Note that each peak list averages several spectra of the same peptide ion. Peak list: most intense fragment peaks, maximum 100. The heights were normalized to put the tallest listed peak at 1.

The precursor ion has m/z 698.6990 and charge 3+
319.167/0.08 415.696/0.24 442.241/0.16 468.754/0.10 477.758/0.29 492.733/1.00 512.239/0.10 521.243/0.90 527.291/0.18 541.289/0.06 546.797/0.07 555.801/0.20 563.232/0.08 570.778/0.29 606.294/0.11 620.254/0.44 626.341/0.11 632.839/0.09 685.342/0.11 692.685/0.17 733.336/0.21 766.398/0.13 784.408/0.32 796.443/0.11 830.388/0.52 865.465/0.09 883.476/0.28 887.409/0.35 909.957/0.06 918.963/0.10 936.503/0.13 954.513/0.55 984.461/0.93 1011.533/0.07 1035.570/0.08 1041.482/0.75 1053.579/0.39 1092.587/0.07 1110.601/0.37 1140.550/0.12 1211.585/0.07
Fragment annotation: 319.167: y3; 563.232: y5; 620.254: y6; 733.336: y7; 830.388: y8; 415.696: y8^2; 887.409: y9; 984.461: y10; 492.733: y10^2; 1041.482: y11; 521.243: y11^2; 1140.550: y12; 570.778: y12^2; 1211.585: y13; 606.294: y13^2; 918.963: y20^2; 541.289: b5; 685.342: b7; 784.408: b8; 883.476: b9; 954.513: b10; 477.758: b10^2; 1053.579: b11; 527.291: b11^2; 1110.601: b12; 555.801: b12^2; 632.839: b14^2; 512.239: y11-H2O^2; 909.957: y20-H2O^2; 865.465: b9-H2O; 936.503: b10-H2O; 468.754: b10-H2O^2; 1035.570: b11-H2O; 1092.587: b12-H2O; 546.797: b12-H2O^2; 692.685: p-H2O^3
Peptide call: EKPSVGSVVAVGPGPLGEDGSR
P(correct): 0.99
Formula: C89H148N26O32
Intensity explained: 94%

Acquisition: Organism(s): Zea mays. These are CID spectra.